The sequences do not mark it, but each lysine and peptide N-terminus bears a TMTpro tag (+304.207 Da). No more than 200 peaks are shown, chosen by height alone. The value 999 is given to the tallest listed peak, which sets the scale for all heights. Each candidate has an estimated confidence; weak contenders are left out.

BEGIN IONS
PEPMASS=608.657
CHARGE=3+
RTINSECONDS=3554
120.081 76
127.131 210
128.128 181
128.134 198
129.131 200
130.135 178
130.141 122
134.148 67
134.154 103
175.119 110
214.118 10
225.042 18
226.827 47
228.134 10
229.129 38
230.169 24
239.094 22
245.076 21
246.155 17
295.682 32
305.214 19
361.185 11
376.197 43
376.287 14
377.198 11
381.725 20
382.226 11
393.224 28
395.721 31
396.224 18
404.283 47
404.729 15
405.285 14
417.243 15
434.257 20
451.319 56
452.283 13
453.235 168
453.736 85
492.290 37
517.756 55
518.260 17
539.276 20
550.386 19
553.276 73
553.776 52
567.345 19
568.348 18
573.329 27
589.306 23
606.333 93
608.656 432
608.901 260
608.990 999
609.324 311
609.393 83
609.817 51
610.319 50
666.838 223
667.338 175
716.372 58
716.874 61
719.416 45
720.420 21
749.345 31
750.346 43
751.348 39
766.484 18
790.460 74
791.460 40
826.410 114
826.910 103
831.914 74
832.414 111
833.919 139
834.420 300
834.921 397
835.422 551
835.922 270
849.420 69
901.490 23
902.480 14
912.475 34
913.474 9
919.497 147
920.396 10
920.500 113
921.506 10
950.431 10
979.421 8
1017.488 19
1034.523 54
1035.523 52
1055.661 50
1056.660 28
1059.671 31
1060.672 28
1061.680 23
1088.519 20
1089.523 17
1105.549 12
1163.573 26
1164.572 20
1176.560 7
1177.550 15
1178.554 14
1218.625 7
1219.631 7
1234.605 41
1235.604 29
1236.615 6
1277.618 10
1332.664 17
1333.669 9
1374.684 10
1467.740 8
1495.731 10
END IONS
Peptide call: ERAEDEAINVFAR
Reliability: 99%
Elemental formula: C72[13C]7H127N21[15N]2O26; Monoisotopic mass: 1822.9498 Da; Intensity explained: 45%; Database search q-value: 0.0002
Annotation: parent³⁺ 608.66 | b9²⁺ 666.84 | tag reporter 127.13 | tag reporter 129.13 | tag reporter 128.13 | tag reporter 128.13 | tag reporter 130.14 | b9²⁺ 13C 667.34 | b5²⁺ 453.24 | y8 919.50 | tag reporter 130.14 | y8 13C 920.50 | y1 175.12 | tag reporter 134.15 | y5 606.33 | b5²⁺ 13C 453.74 | imm F 120.08 | y7 790.46 | b7²⁺ 553.28 | tag reporter 134.15 | b10²⁺ 13C 716.87 | b10²⁺ 716.37 | b6²⁺ 517.76 | b7²⁺ 13C 553.78 | y6 719.42 | y3-NH3 376.20 | y11 1234.61 | y7 13C 791.46 | y2-NH3 229.13 | y4 492.29 | parent²⁺ 912.48 | b2²⁺ 295.68 | b4²⁺ 395.72 | y11 13C 1235.60 | y3 393.22 | b2-NH3 573.33 | y10 1163.57 | y8-H2O 901.49 | y5-NH3 589.31 | y6 13C 720.42 | y10 13C 1164.57 | b1 434.26 | b7-NH3 1088.52 | whole tag 305.21 | b6-NH3 1017.49 | b4²⁺ 13C 396.22 | b9 1332.66 | b6²⁺ 13C 518.26 | b7-NH3 13C 1089.52 | y2 246.16 | b7 1105.55 | NVF internal 361.19 | y3-NH3 13C 377.20 | y8 13C2 921.51 | b9 13C 1333.67 | b8 1218.63 | b8 13C 1219.63 | y11 13C2 1236.62

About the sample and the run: Enzyme used for proteolysis: trypsin. Spectra from Orbitrap Fusion Lumos.